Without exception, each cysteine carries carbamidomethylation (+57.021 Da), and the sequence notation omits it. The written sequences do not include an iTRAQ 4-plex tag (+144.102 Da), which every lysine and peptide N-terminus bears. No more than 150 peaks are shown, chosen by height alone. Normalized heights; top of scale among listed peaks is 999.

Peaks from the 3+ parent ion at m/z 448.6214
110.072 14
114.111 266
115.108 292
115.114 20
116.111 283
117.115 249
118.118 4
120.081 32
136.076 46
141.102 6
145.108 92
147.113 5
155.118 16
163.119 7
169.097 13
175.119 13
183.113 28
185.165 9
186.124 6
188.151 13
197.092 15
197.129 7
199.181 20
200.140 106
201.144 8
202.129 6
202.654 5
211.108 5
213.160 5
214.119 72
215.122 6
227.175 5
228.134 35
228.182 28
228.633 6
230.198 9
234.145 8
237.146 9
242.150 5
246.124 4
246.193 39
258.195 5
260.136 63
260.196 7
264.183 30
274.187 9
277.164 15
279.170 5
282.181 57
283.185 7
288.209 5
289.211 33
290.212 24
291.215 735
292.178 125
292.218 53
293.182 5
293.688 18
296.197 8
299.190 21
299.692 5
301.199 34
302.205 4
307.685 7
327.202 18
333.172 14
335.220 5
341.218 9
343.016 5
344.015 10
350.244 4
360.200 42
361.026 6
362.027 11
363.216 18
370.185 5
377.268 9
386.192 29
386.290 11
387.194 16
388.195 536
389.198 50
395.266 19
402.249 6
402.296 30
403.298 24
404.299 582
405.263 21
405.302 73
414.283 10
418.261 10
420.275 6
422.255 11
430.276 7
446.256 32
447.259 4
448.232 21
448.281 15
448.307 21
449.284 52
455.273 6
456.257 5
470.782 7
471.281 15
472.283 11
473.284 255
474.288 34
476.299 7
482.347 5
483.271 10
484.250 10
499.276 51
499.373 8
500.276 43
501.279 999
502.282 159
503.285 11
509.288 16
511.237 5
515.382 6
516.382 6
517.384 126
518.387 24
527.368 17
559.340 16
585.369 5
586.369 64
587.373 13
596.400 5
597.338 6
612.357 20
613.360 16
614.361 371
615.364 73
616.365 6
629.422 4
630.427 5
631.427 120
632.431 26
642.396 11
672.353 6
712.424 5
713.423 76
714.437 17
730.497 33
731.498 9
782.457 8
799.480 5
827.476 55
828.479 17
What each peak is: y1 = 291.215, y2 = 404.299, y2++ = 202.654, y3 = 517.384, y4 = 631.427, y5 = 730.497, b1 = 260.136, b2 = 388.195, b3 = 501.279, b4 = 614.361, b6 = 827.476, y1-NH3 = 274.187, y2-H2O = 386.290, y3-H2O = 499.373, b2-H2O = 370.185, b3-H2O = 483.271, b3-NH3 = 484.250, b4-NH3 = 597.338, a2 = 360.200, a3 = 473.284, a4 = 586.369, a6 = 799.480, internal IV-CO = 185.165, internal VN-CO = 186.124, internal LI-CO = 199.181, internal NL-CO = 200.140, internal IV = 213.160, internal VN = 214.119, internal LI = 227.175, internal NL = 228.134, internal QL = 242.150, internal IVN = 327.202, internal NLL = 341.218, intact tag = 145.108, reporter ion = 114.111, reporter ion = 115.108, reporter ion = 115.114, reporter ion = 116.111, reporter ion = 117.115, reporter ion M+1 = 118.118, internal NL-CO M+1 = 201.144, internal VN M+1 = 215.122, y1 M+1 = 292.218, b2 M+1 = 389.198, y2 M+1 = 405.302, a3 M+1 = 474.288, b3 M+1 = 502.282, b3 M+2 = 503.285, y3 M+1 = 518.387, a4 M+1 = 587.373, b4 M+1 = 615.364, b4 M+2 = 616.365, y4 M+1 = 632.431, y5 M+1 = 731.498, b6 M+1 = 828.479
Matches:
* DQLIVNLLK (99%)
Modifications: only the fixed ones
Chemical formula: C56[13C]6H110N14[15N]2O16
Calculated monoisotopic mass: 1342.8428 Da
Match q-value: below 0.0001
Residues whose order the peaks leave open: none

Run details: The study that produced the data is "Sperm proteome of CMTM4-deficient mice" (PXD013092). Derived from Mus musculus. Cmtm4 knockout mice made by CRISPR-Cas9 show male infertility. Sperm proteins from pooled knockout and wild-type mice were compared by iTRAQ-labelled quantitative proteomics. Experimental condition: material: sperm; itraq mix: Cmtm4 knockout and wild type. The digest was prepared with trypsin. Data were collected on Q Exactive.